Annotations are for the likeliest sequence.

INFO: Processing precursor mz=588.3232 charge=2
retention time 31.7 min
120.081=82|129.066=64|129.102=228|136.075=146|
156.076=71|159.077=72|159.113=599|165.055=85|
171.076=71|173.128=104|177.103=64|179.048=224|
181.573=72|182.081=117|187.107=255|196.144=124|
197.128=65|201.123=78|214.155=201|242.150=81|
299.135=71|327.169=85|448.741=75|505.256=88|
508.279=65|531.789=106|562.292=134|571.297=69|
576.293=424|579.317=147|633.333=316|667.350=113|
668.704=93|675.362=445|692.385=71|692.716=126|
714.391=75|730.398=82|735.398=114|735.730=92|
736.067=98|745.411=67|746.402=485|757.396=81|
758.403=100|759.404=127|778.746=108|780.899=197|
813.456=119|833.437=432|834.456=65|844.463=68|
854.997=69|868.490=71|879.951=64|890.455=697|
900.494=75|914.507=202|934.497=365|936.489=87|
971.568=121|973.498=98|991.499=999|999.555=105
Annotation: 562.292: y5, 633.333: y6, 746.402: y7, 833.437: y8, 934.497: y9, 242.150: b2, 900.494: b9, 214.155: a2, 579.317: p-H2O^2
Peptide matches:
1. QITSIANATTR, 99%
PTMs: none | Matched intensity: 21% | Cleavages seen: 6 of 10 | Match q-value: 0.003 | Source protein: Hydroxyacyl-coenzyme A dehydrogenase, mitochondrial (HADH, Q16836) | Location: 152-162 | Neutral mass: 1174.632 Da

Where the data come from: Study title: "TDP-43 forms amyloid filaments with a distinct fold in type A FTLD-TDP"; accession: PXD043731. Sample from Homo sapiens. Digest: chymotrypsin. Fragmentation was carried out by HCD, with Orbitrap Eclipse as the instrument.